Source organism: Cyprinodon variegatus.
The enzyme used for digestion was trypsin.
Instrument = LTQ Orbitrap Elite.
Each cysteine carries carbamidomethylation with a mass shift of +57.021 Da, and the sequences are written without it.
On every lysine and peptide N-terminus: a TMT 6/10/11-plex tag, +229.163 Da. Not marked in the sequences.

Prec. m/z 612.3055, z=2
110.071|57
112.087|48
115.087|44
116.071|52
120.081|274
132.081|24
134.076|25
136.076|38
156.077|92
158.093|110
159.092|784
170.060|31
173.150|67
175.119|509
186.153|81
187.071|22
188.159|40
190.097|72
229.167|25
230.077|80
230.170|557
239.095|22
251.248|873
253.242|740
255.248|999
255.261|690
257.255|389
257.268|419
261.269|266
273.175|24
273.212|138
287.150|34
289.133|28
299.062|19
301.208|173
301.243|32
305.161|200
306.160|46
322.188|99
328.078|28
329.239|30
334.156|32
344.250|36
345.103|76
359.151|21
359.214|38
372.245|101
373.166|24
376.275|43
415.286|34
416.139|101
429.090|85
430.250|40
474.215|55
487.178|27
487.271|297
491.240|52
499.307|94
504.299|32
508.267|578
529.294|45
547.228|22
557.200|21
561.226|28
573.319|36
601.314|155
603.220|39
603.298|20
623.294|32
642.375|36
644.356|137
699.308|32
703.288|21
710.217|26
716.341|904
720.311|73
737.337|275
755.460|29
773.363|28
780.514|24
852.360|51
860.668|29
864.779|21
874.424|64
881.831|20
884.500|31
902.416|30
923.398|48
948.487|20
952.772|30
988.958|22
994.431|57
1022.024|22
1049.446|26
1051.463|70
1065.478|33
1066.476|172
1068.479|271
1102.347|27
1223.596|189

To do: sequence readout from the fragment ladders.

Precursor record: m/z 612.3055 | charge 2+ | neutral mass 1222.596 Da.

y series | from C-terminus | start H2O + H+ (19.018):
y1 175.119: +156.101 = R
y2 322.188: +147.069 = F
y3 508.267: +186.079 = W
y4 623.294: +115.027 = D
y5 737.337: +114.043 = N
y6 852.360: +115.023 = D
y7 923.398: +71.038 = A
What remains between the final y ion and the whole peptide (MH+)? 300.21 = A with the terminal +229.16

The b series goes from the N-terminus, and its starting value is a proton (1.007):
b1 301.208: +300.201 = A with the terminal +229.16
b2 372.245: +71.037 = A
b3 487.271: +115.026 = D
b4 601.314: +114.043 = N
b5 716.341: +115.027 = D
b6 902.416: +186.075 = W
Whole peptide (MH+, less water) minus the last b ion: 303.18 = tentatively F + R, order unknown

Match = AADNDWFR, mass (calc.) = 1222.593 Da.

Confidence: secure, 99%
Fragment assignments:
b5 716.341
imm(W) 159.092
y3 508.267
tag ion 230.170
y1 175.119
b3 487.271
y5 737.337
imm(F) 120.081
y2-17 305.161
prec 1223.596
b1 301.208
b4 601.314
a1 273.212
y1-17 158.093
b2 372.245
int ADND 416.139
y2 322.188
int DND 345.103
y5-17 720.311
a6 874.424
y3-17 491.240
y6 852.360
imm(R-17) 112.087
y7 923.398
a2 344.250
a4 573.319
y4 623.294
b5-17 699.308
b6 902.416
prec-18^2+ 603.298